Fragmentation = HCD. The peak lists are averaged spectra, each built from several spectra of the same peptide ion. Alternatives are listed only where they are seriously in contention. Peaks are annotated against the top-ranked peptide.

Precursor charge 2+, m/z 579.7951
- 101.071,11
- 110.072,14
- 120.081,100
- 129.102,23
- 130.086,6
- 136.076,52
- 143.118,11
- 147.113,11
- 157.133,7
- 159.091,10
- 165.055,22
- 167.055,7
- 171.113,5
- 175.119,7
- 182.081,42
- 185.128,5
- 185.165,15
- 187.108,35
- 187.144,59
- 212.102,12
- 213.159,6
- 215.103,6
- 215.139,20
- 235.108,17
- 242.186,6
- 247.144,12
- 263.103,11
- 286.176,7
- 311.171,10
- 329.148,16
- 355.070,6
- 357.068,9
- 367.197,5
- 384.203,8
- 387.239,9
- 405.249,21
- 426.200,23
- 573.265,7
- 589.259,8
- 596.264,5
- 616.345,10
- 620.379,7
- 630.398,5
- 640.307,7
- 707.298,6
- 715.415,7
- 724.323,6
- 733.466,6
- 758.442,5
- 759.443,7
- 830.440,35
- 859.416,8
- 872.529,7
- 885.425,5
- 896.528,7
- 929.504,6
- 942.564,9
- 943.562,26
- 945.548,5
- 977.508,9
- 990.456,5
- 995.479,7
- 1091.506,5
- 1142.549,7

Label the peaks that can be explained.
y1 +Y 182.081, y2 +F 329.148, b2 +KL 242.186, b3 +Y 405.249, b5 +PN 616.345, b6 +V 715.415, b7 +D 830.440, b8 +F 977.508, b3-H2O 387.239, internal PNV 311.171, internal PNVD 426.200, internal PNVDF 573.265, imm F 120.081, imm Y 136.076

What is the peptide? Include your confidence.
KLYPNVDFY
Estimated confidence: firm

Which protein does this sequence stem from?
Citrate synthase (gltA, P0ABH7), residues 357 to 365.

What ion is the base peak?
The peak at m/z 120.081 is the ion imm F, which here means the immonium ion of phenylalanine.

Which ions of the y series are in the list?
y1 and y2.